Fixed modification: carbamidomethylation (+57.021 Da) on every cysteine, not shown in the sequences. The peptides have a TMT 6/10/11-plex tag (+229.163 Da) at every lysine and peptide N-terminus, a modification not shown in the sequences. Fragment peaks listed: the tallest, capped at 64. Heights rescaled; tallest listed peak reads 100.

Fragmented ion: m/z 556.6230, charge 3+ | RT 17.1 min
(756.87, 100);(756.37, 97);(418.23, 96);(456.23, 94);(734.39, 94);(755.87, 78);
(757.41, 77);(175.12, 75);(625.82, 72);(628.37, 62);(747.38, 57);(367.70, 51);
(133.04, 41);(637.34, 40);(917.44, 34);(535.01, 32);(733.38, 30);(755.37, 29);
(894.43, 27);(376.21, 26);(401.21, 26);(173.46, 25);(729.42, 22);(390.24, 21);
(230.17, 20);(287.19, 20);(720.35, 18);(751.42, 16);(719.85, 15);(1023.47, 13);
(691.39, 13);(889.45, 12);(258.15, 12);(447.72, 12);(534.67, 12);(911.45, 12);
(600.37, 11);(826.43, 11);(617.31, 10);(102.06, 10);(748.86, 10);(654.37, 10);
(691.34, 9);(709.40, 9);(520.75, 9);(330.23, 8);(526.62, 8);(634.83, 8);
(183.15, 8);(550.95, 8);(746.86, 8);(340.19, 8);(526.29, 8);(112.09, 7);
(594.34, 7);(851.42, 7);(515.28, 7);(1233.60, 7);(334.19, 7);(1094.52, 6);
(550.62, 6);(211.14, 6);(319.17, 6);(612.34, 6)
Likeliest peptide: GMPLECPPRPER
Confidence: high
Formula: C68[13C]4H119N20[15N]O20S2; Theoretical neutral mass: 1666.8486 Da; Precursor mass error: -0.9 ppm; Protein: Sperm microtubule inner protein 6 (SPMIP6, Q8NCR6); Taxon: Homo sapiens; Residues whose order the peaks leave open: P8-R9, P10-E11
Peak annotations: 418.23: b2, 456.23: y7++, 734.39: y6-NH3, 757.41: b5, 175.12: y1, 625.82: y10++, 628.37: b4, 747.38: b11++, 367.70: y6-NH3++, 133.04: immonium C(cam), 637.34: y5-NH3, 917.44: b6, 894.43: y7-NH3, 376.21: y6++, 401.21: y3, 729.42: a5, 390.24: a2, 230.17: whole tag, 287.19: b1, 751.42: y6, 1023.47: y8-NH3, 889.45: a6, 447.72: y7-NH3++, 911.45: y7, 600.37: a4, 617.31: y10-NH3++, 102.06: immonium E, 654.37: y5, 691.34: y11++, 520.75: y8++, 183.15: int(PL-CO), 550.95: precursor-NH3+++, 340.19: int(PLE), 112.09: immonium R-NH3, 515.28: b3, 1233.60: y10-NH3, 550.62: precursor-H2O+++, 211.14: int(PL), 319.17: y5-NH3++

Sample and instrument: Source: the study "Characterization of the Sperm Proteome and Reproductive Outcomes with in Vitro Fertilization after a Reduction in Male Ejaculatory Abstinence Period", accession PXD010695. The origin of the sample is Homo sapiens. The study asks why semen from a short ejaculatory abstinence gives better sperm quality and IVF outcomes. Normal men gave a semen sample after 3–7 days of abstinence and a second one after 1–3 hours, and sperm proteomes and protein lysine modifications were compared between the two abstinence periods. The sample: material: sperm from semen; clinical group: normal. The protein sample was treated with trypsin for digestion. How were the spectra acquired? On Orbitrap Fusion, using HCD.